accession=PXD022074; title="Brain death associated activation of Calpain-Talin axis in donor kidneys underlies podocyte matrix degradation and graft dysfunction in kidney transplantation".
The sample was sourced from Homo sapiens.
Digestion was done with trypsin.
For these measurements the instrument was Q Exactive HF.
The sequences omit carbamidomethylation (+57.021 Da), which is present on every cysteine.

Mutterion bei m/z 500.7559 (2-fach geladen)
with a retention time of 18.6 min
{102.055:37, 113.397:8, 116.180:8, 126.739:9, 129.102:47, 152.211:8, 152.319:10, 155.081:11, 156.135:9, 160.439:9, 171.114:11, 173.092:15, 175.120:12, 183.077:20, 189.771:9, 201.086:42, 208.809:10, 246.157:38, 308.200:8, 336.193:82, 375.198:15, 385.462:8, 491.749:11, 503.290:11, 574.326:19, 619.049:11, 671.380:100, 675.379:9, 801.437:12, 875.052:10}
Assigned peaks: 102.055: a1, 173.092: a2, 175.120: y1, 183.077: b2-H2O, 201.086: b2, 246.157: y2, 336.193: y6^2, 375.198: y3, 491.749: parent-H2O^2, 503.290: y4, 574.326: y5, 671.380: y6
ID: EAEPAKEAR
Posterior probability: 99%
PTMs: none; Calculated monoisotopic mass: 999.4985 Da; Intensity explained: 66%; Cleavages seen: 7 of 8; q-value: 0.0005; From protein: Nischarin (NISCH, Q9Y2I1); Protein positions: 12-20; Organism: Homo sapiens; Neutral mass: 999.497 Da